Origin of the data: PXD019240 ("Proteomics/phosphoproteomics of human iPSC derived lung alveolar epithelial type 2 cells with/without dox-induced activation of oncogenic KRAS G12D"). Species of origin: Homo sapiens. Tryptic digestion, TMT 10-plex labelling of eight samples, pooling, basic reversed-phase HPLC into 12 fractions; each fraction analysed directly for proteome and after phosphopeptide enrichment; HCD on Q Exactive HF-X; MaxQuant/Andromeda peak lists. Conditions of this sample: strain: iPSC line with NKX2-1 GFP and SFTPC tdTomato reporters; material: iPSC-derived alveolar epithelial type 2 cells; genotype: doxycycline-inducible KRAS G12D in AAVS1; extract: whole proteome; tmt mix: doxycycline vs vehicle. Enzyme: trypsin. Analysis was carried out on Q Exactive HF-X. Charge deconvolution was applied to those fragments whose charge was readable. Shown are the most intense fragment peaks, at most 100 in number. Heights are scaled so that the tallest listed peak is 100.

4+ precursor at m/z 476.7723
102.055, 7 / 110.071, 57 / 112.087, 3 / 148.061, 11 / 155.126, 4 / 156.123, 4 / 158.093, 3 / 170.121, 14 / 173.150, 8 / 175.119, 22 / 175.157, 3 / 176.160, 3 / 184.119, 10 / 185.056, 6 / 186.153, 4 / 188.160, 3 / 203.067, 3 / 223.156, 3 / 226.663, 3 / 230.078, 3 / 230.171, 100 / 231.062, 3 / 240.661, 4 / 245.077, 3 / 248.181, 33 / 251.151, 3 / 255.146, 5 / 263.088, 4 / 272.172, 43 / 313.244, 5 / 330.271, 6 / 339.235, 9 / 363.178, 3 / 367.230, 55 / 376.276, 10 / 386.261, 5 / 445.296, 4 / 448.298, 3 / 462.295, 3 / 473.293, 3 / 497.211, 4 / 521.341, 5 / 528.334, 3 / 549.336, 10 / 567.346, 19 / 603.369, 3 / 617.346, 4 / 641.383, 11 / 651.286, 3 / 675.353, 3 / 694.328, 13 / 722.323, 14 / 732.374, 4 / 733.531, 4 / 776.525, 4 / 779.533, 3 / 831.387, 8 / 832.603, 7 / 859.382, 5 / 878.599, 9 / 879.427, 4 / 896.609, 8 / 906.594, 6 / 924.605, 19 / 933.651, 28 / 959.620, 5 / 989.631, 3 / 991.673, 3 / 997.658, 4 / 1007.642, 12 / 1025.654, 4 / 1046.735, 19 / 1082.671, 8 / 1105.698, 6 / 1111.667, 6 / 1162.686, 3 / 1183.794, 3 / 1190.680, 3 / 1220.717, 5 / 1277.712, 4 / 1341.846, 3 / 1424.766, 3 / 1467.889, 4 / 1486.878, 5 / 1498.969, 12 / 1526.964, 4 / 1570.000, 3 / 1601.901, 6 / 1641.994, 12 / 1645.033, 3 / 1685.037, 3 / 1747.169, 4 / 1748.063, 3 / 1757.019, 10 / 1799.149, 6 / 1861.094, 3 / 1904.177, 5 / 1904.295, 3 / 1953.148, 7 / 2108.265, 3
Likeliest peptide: [+229.1629]-HLSK[+229.1629]TGSK[+229.1629]DDE [firm]
Modified residues: a TMT 6/10/11-plex tag on the N-terminus, a TMT 6/10/11-plex tag on K4 and a TMT 6/10/11-plex tag on K8
Elemental formula: C73[13C]12H141N18[15N]3O27
Monoisotopic mass: 1903.0619 Da
Error: -1.0 ppm
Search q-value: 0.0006
Protein match: RWD domain-containing protein 4 (RWDD4, Q6NW29)
Position in protein: 178-188
Taxon: Homo sapiens
Precursor neutral mass: 1903.060 Da
Stretches of unproven order: S7-K8
Ions assigned:
ion	m/z
immonium E	102.055
immonium H	110.071
y1	148.061
b1(2+)	184.119
cleaved tag	230.171
b2(2+)	240.661
y2-H2O	245.077
y2	263.088
a1	339.235
b1	367.230
b3-H2O	549.336
b3	567.346
internal SK[+229.1629]TG	603.369
internal GSK[+229.1629]D	617.346
internal SK[+229.1629]DD	675.353
y6	879.427
a4	896.609
b4-H2O	906.594
b4	924.605
a5	997.658
b5-H2O	1007.642
b5	1025.654
b6	1082.671
y9	1424.766
a8	1498.969
b8	1526.964
b9	1641.994
b10	1757.019